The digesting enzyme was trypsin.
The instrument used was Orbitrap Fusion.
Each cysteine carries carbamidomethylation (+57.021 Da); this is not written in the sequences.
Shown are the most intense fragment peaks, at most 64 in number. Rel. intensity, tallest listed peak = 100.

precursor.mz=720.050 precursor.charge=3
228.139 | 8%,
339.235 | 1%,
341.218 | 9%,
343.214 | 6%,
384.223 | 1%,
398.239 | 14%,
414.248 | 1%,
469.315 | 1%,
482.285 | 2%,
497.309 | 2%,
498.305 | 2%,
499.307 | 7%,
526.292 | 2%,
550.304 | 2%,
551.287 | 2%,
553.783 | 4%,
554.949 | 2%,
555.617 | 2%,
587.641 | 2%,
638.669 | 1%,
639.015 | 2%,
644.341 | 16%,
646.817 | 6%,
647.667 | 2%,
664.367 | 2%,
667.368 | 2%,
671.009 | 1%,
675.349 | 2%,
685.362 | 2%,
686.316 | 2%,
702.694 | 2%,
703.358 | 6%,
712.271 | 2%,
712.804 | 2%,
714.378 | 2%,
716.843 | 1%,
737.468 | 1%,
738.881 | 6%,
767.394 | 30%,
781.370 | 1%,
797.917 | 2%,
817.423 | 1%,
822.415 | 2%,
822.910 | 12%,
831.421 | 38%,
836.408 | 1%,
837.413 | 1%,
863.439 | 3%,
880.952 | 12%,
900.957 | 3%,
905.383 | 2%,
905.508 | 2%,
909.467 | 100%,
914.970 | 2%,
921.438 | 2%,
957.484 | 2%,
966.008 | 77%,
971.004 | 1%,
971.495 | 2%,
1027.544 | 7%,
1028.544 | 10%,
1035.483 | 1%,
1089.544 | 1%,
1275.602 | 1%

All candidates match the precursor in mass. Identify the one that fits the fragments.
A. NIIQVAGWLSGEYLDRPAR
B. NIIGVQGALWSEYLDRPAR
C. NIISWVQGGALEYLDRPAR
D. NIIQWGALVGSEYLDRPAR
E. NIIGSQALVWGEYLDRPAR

Option B, NIIGVQGALWSEYLDRPAR.

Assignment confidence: 0.99
Fragment ions: y4 = 499.31, y9^2 = 553.78, y10^2 = 646.82, y11^2 = 703.36, y12^2 = 738.88, y13^2 = 767.39, y14^2 = 831.42, y15^2 = 880.95, y16^2 = 909.47, y17^2 = 966.01, y17^3 = 644.34, b3 = 341.22, b4 = 398.24, b5 = 497.31, y4-NH3 = 482.29, y9-NH3 = 1089.54, y10-NH3 = 1275.60, y14-H2O^2 = 822.42, y14-NH3^2 = 822.91, y16-NH3^2 = 900.96, y17-NH3^2 = 957.48, a5 = 469.32, precursor-NH3^3 = 714.38